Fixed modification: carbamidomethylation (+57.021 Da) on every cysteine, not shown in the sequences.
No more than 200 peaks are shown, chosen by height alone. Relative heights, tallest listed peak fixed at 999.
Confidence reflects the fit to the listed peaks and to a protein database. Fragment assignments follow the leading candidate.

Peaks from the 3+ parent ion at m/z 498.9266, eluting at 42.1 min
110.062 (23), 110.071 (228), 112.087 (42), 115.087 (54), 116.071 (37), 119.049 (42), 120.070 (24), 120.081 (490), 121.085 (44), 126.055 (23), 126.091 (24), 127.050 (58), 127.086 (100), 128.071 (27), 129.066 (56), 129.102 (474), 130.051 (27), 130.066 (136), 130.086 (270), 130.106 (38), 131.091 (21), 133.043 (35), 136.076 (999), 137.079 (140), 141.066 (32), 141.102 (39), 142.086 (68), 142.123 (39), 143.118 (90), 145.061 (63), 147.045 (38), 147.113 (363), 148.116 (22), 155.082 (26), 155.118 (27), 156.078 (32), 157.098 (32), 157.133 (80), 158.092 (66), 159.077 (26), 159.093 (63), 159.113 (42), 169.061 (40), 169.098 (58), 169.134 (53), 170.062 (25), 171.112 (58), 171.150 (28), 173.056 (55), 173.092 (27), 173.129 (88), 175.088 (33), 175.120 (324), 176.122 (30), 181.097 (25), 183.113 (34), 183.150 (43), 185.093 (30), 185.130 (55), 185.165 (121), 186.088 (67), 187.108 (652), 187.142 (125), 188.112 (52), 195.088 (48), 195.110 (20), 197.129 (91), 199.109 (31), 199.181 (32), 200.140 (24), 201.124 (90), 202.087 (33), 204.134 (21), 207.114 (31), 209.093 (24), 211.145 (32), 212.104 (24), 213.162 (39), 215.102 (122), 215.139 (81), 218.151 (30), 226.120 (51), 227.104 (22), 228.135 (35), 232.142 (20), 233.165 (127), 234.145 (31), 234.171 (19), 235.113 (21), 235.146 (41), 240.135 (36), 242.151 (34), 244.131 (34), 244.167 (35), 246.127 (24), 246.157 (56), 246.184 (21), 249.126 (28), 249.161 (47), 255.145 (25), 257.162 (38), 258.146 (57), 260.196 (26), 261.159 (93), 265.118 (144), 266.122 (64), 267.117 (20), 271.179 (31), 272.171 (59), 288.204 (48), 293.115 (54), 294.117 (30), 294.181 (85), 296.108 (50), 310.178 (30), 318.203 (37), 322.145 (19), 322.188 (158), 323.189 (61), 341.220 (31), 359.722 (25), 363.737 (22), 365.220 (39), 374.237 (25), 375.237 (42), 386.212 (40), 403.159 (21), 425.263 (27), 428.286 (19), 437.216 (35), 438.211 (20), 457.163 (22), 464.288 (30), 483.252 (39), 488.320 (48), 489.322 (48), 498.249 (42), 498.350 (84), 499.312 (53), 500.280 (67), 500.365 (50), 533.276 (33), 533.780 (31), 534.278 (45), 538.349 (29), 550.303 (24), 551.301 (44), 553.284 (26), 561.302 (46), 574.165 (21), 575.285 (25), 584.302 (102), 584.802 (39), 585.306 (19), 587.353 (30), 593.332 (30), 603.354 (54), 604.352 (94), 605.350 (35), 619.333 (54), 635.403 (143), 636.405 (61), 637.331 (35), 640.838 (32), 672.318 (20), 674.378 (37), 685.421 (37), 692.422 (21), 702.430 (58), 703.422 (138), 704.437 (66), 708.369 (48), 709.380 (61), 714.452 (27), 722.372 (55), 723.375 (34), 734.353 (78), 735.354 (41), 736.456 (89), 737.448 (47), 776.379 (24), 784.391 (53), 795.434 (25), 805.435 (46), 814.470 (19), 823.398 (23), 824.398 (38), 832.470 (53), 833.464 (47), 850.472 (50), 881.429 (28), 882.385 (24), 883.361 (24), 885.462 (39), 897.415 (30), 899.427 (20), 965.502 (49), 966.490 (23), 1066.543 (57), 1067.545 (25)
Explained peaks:
y1: 147.113
y2: 294.181
y3: 365.220
y3^2+: 183.113
y4: 464.288
y5: 593.332
y6: 722.372
y7: 850.472
y8: 965.502
y8^2+: 483.252
y9: 1066.543
y10^2+: 584.302
y11^2+: 640.838
b2: 215.102
y1-H2O: 129.102
y1-NH3: 130.086
b3-H2O: 310.178
a2: 187.108
immonium F: 120.081
immonium F 13C: 121.085
y1-NH3 13C: 131.091
y1 13C: 148.116
a2 13C: 188.112
y10^2+ 13C: 584.802
y10^2+ 13C2: 585.306
y6 13C: 723.375
y9 13C: 1067.545
Likeliest peptide: DVITTDKEEVAFK
Conf.: 0.99
Lower-ranked matches: none close
Modifications: none
Molecular formula: C66H107N15O24
Calculated mass: 1493.7613 Da
Share of listed intensity explained: 26%
Bonds covered: 11 of 12
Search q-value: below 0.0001
Species: Oryctolagus cuniculus

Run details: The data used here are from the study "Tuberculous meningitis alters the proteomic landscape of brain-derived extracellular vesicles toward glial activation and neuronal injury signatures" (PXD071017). Sample source (organism): Oryctolagus cuniculus. Conditions of this sample: material: brain-derived extracellular vesicles. Enzymatic digestion was performed using trypsin. Measured on Orbitrap Exploris 240.